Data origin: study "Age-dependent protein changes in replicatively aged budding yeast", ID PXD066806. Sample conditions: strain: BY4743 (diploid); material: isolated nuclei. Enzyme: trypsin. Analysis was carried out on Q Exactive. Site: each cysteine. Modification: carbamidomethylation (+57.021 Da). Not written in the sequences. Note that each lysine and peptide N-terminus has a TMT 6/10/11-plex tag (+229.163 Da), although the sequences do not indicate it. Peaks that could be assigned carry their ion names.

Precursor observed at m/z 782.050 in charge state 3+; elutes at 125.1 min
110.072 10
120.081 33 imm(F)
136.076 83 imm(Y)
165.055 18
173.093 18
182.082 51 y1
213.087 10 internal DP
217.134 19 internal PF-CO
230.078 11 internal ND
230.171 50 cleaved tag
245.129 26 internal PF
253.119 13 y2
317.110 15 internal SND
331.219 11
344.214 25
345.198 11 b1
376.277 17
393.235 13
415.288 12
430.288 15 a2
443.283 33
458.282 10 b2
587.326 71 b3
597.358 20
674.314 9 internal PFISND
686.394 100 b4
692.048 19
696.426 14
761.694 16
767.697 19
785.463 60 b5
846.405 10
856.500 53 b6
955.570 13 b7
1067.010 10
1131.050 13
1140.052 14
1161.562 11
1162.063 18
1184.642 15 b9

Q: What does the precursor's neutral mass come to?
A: 2343.128 Da; that is (m/z − 1.00728) times 3.

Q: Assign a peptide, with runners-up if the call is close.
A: DIEVVAVNDPFISNDYAAY - high, 99%

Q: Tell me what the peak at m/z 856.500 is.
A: At m/z 856.500: b6, corresponding to the first 6 residues (DIEVVA), charge 1+.

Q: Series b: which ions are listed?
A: b1, b2, b3, b4, b5, b6, b7 and b9.

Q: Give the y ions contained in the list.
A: y1 and y2.

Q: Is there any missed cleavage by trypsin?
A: None were missed.